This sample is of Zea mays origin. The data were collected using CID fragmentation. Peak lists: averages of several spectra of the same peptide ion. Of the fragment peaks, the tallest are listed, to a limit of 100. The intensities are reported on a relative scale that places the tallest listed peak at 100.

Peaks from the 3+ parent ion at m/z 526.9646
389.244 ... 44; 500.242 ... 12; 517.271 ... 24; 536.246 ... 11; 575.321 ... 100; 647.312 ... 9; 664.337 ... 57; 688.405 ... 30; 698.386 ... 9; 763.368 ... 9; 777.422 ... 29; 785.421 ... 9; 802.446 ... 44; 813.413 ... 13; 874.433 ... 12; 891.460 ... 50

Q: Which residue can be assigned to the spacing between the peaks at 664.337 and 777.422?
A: A residue mass of 113.084, that of leucine or isoleucine (L/I), matches the observed gap of 113.085.

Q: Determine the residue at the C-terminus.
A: Arginine, written R.

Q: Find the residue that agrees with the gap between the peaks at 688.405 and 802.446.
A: The two peaks differ by 114.041; this matches asparagine (N), residue mass 114.043.

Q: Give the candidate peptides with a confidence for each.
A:
  KPYQFLNIWTLR (confidence 0.99)

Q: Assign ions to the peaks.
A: y3 at 389.244 | b4-17 at 500.242 | b4 at 517.271 | int. PYQF at 536.246 | y4 at 575.321 | b5-17 at 647.312 | b5 at 664.337 | y5 at 688.405 | int. PYQFLN at 763.368 | b6 at 777.422 | y6-17 at 785.421 | y6 at 802.446 | b7-17 at 874.433 | b7 at 891.460

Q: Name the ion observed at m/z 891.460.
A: The signal at m/z 891.460 corresponds to b7, namely the first 7 residues (KPYQFLN), charge 1+.

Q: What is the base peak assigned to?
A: The peak at m/z 575.321 belongs to y4, i.e. the last 4 residues (WTLR), charge 1+.

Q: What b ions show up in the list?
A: b4, b5, b6 and b7.

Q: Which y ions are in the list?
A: y3, y4, y5 and y6.